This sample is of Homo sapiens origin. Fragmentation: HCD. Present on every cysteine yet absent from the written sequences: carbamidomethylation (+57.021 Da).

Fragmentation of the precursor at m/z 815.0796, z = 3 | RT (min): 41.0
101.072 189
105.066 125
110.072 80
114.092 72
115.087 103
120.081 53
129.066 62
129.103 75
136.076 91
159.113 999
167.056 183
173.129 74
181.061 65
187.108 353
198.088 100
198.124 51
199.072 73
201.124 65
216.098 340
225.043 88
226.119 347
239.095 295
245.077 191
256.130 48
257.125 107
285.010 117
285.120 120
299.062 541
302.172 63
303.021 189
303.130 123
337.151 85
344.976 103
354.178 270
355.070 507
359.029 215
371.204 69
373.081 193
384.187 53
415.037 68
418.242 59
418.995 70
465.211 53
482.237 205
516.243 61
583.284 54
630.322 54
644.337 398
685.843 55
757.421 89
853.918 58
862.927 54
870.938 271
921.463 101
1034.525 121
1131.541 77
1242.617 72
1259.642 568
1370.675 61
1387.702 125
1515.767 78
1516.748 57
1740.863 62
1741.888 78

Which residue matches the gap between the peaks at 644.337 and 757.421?
The interval measures 113.084 and matches leucine or isoleucine (L/I), residue mass 113.084.

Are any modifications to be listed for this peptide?
No.

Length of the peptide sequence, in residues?
It has 21 residues.

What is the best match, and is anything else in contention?
SVSQSLTPQQQPQYNLPERDK, probability 99%

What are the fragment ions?
101.072 (immonium Q), 129.103 (y1-H2O+), 136.076 (immonium Y), 159.113 (a2+), 187.108 (b2+), 256.130 (b3-H2O+), 285.120 (internal SQS-H2O), 302.172 (internal SLT), 303.130 (internal SQS), 354.178 (internal PQQ), 384.187 (b4-H2O+), 418.242 (y3+), 482.237 (internal PQQQ), 630.322 (y10++), 644.337 (y5+), 685.843 (y11-NH3++), 757.421 (y6+), 870.938 (y14++), 921.463 (y15++), 1034.525 (y8+), 1242.617 (y10-NH3+), 1259.642 (y10+), 1370.675 (y11-NH3+), 1387.702 (y11+), 1515.767 (y12+), 1740.863 (y14+)

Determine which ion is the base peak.
The annotation at m/z 159.113 is a2+, which stands for the first 2 residues (SV), charge 1+, minus CO.

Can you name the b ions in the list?
b2.